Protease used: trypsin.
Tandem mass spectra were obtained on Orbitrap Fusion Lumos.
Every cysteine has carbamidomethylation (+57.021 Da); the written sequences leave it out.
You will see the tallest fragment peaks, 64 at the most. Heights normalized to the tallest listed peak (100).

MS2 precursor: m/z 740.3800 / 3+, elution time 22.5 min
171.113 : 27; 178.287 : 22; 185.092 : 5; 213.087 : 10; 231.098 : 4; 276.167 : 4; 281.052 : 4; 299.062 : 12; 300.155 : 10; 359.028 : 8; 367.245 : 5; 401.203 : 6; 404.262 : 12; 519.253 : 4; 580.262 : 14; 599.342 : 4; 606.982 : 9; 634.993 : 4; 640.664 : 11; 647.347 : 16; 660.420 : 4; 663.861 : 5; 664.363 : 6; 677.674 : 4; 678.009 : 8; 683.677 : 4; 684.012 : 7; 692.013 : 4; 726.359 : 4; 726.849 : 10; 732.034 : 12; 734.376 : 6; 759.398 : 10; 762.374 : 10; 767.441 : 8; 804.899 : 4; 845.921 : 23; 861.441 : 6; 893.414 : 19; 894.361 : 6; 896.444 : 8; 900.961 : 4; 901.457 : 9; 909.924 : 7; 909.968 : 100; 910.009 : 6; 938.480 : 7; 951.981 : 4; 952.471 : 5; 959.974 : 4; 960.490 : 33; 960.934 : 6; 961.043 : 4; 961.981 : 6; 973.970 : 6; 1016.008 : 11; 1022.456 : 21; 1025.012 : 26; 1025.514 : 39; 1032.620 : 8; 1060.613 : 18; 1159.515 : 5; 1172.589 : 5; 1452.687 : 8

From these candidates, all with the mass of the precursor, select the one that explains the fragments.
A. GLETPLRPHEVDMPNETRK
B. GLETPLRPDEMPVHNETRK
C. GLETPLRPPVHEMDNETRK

Choice C (GLETPLRPPVHEMDNETRK).

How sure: 99%
Labelled peaks:
m/z 909.97: y15++
m/z 1025.51: y17++ 13C
m/z 960.49: y16++
m/z 171.11: b2
m/z 1025.01: y17++
m/z 1022.46: y8
m/z 893.41: y7
m/z 1060.61: b10
m/z 647.35: y5
m/z 580.26: y9++
m/z 404.26: y3
m/z 640.66: y16+++
m/z 1016.01: y17-H2O++
m/z 762.37: y6
m/z 300.16: b3
m/z 726.85: y12++
m/z 213.09: int(ET-H2O)
m/z 901.46: y15-NH3++
m/z 767.44: b7
m/z 1032.62: a10
m/z 1452.69: y12
m/z 684.01: y17+++ 13C
m/z 401.20: b4
m/z 664.36: b12++ 13C
m/z 734.38: precursor-H2O+++
m/z 861.44: y14++
m/z 1159.52: y9
m/z 367.25: int(PLR)
m/z 663.86: b12++
m/z 804.90: y13++
m/z 599.34: b11++
m/z 951.98: y16-NH3++
m/z 900.96: y15-H2O++
m/z 231.10: int(ET)
m/z 683.68: y17+++
m/z 660.42: int(PLRPPV)